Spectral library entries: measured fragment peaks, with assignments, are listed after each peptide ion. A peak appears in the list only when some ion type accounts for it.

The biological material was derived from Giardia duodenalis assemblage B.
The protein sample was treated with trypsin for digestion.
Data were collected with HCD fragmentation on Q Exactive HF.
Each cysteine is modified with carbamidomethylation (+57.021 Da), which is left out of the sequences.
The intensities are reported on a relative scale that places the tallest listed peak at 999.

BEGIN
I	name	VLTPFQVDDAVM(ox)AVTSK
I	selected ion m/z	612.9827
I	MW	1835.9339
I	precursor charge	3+
M/Z|rel. int.|annotation
652.333|999|y6
185.165|914|a2
201.123|876|int VT
213.160|861|b2
129.102|756|y1-18
335.193|712|y3
505.299|619|y5
373.187|578|int PFQ
588.337|409|y6-64
751.403|350|y7
1052.485|321|y10
147.113|315|y1
234.145|301|y2
245.129|291|int PF
217.134|287|int PF-28
314.206|286|b3
434.261|243|y4
668.373|219|b6-18
472.254|219|int PFQV
687.406|214|y7-64
228.135|201|int QV
702.309|193|int PFQVDD
318.147|189|int AVM(ox)
1151.557|187|y11
937.466|176|y9
822.430|174|y8
686.390|169|b6
276.134|153|int FQ
1087.555|152|b10 iso1
1086.545|145|b10
171.113|141|int AV
130.086|139|y1-17
376.202|139|y7^2
183.113|137|int VT-18
215.102|132|int VD
216.134|131|y2-18
474.237|123|int TPFQ
143.118|118|int AV-28
END
Match confidence: 0.99